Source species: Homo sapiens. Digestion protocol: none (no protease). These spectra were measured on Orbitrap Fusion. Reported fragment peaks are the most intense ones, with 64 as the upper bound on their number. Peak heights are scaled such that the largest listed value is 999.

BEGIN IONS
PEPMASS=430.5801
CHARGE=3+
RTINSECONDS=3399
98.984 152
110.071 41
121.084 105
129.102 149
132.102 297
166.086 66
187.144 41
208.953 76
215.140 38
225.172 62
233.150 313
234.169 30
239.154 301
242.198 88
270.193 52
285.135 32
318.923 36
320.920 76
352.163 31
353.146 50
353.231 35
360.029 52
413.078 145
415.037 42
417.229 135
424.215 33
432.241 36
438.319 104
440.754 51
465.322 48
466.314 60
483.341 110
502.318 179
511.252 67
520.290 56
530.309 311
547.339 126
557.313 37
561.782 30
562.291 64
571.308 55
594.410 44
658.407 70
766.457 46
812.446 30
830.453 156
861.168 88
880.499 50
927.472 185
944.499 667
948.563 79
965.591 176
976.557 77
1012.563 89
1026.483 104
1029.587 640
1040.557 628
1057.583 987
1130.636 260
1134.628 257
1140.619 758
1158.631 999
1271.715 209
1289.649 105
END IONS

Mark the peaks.
y1 +L: 132.102
y2 +T: 233.150
b2 +RI: 270.193
b3 +M(ox): 417.229
b4 +L: 530.309
b5 +K: 658.407
b7 +GD: 830.453
b8 +N: 944.499
b9 +I: 1057.583
b10 +T: 1158.631
y2-H2O: 215.140
b3-CH4SO: 353.231
b4-CH4SO: 466.314
b5-CH4SO: 594.410
b7-CH4SO: 766.457
b7-H2O: 812.446
b8-CH4SO: 880.499
b8-NH3: 927.472
b9-NH3: 1040.557
b9-H2O^2: 520.290
b10-H2O: 1140.619
b10-NH3^2: 571.308
a2: 242.198
a4: 502.318
a9: 1029.587
a10: 1130.636

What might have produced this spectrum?
#1 RIM(ox)LKGDNITL - 99%